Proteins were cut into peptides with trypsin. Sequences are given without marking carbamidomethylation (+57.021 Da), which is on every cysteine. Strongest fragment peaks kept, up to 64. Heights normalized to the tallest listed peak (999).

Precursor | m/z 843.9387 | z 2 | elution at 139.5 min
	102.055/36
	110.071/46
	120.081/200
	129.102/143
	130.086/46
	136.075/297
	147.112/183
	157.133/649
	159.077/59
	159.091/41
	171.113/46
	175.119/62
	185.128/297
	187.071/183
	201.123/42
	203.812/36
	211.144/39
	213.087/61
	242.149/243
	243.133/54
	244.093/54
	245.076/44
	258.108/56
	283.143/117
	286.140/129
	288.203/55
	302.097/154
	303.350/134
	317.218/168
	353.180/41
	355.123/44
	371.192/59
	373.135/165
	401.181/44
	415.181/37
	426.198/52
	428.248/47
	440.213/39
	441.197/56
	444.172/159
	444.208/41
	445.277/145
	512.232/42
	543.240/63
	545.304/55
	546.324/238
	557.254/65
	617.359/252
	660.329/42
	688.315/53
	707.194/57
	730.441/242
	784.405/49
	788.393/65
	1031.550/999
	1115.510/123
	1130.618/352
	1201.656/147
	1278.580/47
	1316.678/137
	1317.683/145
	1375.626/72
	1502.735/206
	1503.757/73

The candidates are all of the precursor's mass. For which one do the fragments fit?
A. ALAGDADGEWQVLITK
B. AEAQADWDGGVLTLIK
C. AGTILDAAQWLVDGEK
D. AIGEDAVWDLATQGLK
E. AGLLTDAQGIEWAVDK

AIGEDAVWDLATQGLK, option D. The number of matched b and y ions is 3 for A, 1 for B, 1 for C, 15 for D and 2 for E.

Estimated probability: 0.99
Fragment matches:
* 102.06 = imm. E
* 129.10 = y(1)-H2O
* 130.09 = y(1)-NH3
* 147.11 = y(1)
* 157.13 = a(2)
* 159.08 = internal-GE-CO
* 159.09 = imm. W
* 171.11 = internal-IG
* 185.13 = b(2)
* 187.07 = internal-GE
* 242.15 = b(3)
* 245.08 = internal-ED
* 286.14 = internal-DAV
* 302.10 = internal-GED
* 317.22 = y(3)
* 353.18 = b(4)-H2O
* 371.19 = b(4)
* 373.14 = internal-GEDA
* 401.18 = internal-VWD
* 415.18 = internal-IGED
* 428.25 = y(4)-NH3
* 445.28 = y(4)
* 546.32 = y(5)
* 557.25 = b(6)
* 617.36 = y(6)
* 730.44 = y(7)
* 1031.55 = y(9)
* 1130.62 = y(10)
* 1201.66 = y(11)
* 1316.68 = y(12)
* 1317.68 = y(12) M+1
* 1502.74 = y(14)